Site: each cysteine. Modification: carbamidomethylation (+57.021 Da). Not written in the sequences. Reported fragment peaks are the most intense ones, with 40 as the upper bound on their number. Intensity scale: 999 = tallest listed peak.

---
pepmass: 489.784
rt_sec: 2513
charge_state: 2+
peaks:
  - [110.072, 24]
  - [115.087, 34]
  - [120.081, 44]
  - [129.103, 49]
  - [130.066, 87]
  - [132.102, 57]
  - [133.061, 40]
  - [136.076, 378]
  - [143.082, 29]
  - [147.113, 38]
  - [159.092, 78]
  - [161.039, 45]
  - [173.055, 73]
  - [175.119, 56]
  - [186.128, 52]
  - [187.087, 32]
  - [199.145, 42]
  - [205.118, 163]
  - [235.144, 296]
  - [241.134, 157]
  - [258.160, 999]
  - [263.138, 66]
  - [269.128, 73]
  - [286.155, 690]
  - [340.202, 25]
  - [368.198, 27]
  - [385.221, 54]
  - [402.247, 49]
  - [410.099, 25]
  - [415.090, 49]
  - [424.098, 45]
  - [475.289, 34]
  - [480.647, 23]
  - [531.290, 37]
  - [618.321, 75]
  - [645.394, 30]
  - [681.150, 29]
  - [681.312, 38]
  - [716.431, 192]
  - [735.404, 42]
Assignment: YVAGITNLK (likely, 70%)
Measured neutral mass: 977.553 Da
Peak labels: y1 at 147.113, y4 at 475.289, y6 at 645.394, y7 at 716.431, b2 at 263.138, y1-H2O at 129.103, a2 at 235.144, immonium Y at 136.076

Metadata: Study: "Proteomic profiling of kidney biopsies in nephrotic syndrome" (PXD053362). The sample was taken from Homo sapiens. The sample: material: laser-microdissected kidney biopsy tissue (FFPE); clinical group: idiopathic nephrotic syndrome. Cleaved with trypsin. Spectra from Orbitrap Exploris 480, fragmentation method HCD.